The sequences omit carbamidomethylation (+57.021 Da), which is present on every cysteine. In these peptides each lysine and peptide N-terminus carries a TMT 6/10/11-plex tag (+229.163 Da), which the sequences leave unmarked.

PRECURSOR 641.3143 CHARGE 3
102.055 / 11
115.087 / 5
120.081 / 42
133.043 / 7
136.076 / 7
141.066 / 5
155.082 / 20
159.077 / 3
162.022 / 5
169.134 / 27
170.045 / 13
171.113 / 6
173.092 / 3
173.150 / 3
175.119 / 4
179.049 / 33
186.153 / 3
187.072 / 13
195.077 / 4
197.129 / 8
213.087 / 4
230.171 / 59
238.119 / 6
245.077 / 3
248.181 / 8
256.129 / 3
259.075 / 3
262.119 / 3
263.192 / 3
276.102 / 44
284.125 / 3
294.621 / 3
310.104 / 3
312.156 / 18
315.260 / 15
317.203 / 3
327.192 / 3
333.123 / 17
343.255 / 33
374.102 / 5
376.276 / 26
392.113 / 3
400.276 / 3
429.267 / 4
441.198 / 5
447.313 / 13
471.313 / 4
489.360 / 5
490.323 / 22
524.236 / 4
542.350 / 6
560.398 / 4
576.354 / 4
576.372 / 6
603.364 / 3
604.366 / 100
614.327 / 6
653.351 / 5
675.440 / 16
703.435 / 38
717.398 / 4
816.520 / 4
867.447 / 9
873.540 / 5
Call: IFNVLGEPVDEM[Oxidation]GPC (prob. 0.95)
Mods: oxidation on M12
Chemical formula: C81[13C]4H133N18[15N]O27S2
Matched intensity: 75%
Backbone bonds with an ion: 9 of 14
From protein: ATP synthase subunit beta, chloroplastic (atpB, Q4G3C8)
Taxon: Emiliania huxleyi
Termini: one end was not made by the enzyme
Peak assignments: imm. E at 102.06 | imm. F at 120.08 | imm. C(cam) at 133.04 | internal-GP at 155.08 | internal-GE-CO at 159.08 | internal-PV-CO at 169.13 | internal-LG at 171.11 | y1 at 179.05 | internal-GE at 187.07 | internal-PV at 197.13 | whole tag at 230.17 | internal-DE at 245.08 | internal-FN at 262.12 | y2 at 276.10 | internal-GEP at 284.13 | internal-PVD at 312.16 | a1 at 315.26 | y3 at 333.12 | b1 at 343.26 | internal-DEM[Oxidation]-H2O at 374.10 | internal-DEM[Oxidation] at 392.11 | internal-EPVD at 441.20 | b2 at 490.32 | a3 at 576.37 | b3 at 604.37 | a4 at 675.44 | b4 at 703.44 | b5 at 816.52 | b6 at 873.54

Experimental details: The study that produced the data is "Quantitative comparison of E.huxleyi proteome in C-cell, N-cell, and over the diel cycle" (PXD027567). Species sampled: Emiliania huxleyi. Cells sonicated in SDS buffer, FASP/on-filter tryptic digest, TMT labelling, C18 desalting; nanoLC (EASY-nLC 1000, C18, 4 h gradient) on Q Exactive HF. The protease used was trypsin. The mass spectrometer used was Q Exactive HF, with HCD as the fragmentation method.